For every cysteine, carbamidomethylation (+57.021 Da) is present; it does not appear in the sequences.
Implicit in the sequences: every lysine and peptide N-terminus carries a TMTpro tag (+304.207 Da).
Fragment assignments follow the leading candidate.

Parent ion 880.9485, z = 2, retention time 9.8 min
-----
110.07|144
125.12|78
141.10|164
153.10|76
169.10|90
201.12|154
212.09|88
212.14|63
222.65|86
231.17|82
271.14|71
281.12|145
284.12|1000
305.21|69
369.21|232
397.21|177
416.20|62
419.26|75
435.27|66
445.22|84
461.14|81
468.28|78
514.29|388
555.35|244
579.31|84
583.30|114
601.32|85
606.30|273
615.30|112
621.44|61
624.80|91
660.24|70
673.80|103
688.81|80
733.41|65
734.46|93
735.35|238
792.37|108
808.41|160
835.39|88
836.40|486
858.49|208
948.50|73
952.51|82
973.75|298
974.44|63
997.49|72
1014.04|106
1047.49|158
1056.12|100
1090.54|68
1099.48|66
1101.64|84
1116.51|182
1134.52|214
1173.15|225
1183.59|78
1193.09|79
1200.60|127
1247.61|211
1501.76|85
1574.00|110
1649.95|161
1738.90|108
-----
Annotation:
ion	m/z
y2	231.17
internal-PAD	284.12
whole tag	305.21
internal-SIPA	369.21
internal-IPAD	397.21
y5	514.29
b3	606.30
b4	735.35
b5	836.40
b7	1047.49
b8-H2O	1116.51
b8	1134.52
b9	1247.61
Sequence: EGDETPNSIPADIV
Match confidence: almost certain
PTMs: only the fixed ones | Calculated mass: 1759.8801 Da | Mass error: +1.4 ppm | Cleavages seen: 7 of 13 | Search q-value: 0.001

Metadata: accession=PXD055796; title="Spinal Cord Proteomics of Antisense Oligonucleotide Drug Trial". Material from Homo sapiens was analysed. The protease used was trypsin. Tandem mass spectra were obtained on Orbitrap Astral by means of HCD fragmentation.